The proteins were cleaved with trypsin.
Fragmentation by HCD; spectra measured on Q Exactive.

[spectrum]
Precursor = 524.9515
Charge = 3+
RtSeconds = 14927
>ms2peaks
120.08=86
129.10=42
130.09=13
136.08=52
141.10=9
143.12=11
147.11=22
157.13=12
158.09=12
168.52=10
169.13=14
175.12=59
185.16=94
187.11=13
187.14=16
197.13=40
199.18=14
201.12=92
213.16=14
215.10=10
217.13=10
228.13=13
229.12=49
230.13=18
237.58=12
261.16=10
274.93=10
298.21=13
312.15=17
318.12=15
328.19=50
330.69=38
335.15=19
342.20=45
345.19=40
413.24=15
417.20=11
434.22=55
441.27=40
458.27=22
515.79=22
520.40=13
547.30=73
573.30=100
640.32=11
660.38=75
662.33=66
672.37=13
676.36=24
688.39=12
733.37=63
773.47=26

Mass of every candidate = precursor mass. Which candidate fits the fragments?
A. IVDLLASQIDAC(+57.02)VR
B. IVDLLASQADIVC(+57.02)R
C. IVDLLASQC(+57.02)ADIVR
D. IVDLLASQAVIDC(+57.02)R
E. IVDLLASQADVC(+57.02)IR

Answer: B
Matched b and y fragment ions: 6 for A, 9 for B, 5 for C, 7 for D and 7 for E.

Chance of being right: 99%
Annotated peaks: 185.16 a2 | 547.30 y4 | 662.33 y5 | 733.37 y6 | 175.12 y1 | 434.22 y3 | 328.19 b3 | 342.20 int(DLL) | 441.27 b4 | 335.15 y2 | 413.24 int(DLLA) | 318.12 y2-NH3 | 213.16 b2 | 298.21 int(LLA) | 158.09 y1-NH3